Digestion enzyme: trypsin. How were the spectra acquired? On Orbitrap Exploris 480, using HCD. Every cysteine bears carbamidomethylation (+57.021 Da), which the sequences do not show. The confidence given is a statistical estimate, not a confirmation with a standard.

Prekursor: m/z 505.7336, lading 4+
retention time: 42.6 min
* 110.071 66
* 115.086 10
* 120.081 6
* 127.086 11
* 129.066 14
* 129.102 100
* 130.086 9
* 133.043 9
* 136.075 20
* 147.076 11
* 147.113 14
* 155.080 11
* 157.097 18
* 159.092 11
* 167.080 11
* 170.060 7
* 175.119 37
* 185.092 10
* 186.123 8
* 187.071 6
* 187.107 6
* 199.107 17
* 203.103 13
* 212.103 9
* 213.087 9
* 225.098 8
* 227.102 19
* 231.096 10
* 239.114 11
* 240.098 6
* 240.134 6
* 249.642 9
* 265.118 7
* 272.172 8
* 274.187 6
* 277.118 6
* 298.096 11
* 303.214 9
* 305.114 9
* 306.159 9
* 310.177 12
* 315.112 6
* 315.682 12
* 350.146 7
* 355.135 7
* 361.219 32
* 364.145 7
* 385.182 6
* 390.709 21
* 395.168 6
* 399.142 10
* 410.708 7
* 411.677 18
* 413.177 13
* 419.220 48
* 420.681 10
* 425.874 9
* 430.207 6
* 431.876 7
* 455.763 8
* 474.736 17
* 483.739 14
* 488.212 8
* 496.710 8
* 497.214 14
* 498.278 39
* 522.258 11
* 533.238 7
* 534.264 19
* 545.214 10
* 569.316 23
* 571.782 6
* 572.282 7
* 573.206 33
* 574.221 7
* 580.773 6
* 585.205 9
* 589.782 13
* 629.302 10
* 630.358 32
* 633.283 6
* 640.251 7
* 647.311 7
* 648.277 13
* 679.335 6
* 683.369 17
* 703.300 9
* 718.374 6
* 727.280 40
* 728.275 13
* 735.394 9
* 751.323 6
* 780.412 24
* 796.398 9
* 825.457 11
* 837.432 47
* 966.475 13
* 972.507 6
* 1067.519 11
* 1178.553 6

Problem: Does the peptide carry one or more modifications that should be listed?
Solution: The answer is no.

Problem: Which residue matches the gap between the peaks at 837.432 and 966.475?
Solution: They sit 129.043 apart, and that matches glutamate (E) (residue mass 129.043).

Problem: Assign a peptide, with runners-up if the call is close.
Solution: SSTHCPGPETEGPNAHSVR [high]

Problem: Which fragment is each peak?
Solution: 175.12 [y1]; 274.19 [y2]; 361.22 [y3]; 498.28 [y4]; 249.64 [y4(2+)]; 569.32 [y5]; 780.41 [y7]; 390.71 [y7(2+)]; 837.43 [y8]; 419.22 [y8(2+)]; 966.48 [y9]; 483.74 [y9(2+)]; 1067.52 [y10]; 534.26 [y10(2+)]; 647.31 [y12(2+)]; 431.88 [y12(3+)]; 413.18 [b4]; 573.21 [b5]; 727.28 [b7]; 364.15 [b7(2+)]; 410.71 [y8-NH3(2+)]; 474.74 [y9-H2O(2+)]; 1178.55 [y11-H2O]; 589.78 [y11-H2O(2+)]; 395.17 [b4-H2O]; 147.08 [a2]; 385.18 [a4]; 545.21 [a5]; 127.09 [internal PG-CO]; 155.08 [internal PG]; 187.07 [internal EG]; 187.11 [internal SV]; 199.11 [internal PE-CO]; 203.10 [internal ET-CO]; 212.10 [internal PN]; 213.09 [internal ET-H2O]; 225.10 [internal HS]; 227.10 [internal PE]; 231.10 [internal ET]; 239.11 [internal TH]; 298.10 [internal HC]; 315.11 [internal CPG]; 399.14 [internal THC]; 110.07 [H immonium]; 133.04 [C(cam) immonium]

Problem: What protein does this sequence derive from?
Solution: GTPase Era, mitochondrial (Eral1, Q9CZU4), residues 274 to 292.

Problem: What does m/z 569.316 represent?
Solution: The annotation at m/z 569.316 is y5, which stands for the last 5 residues (AHSVR), charge 1+.

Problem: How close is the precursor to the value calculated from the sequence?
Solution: The m/z should be 505.7289 in theory, so the error is +9.3 ppm.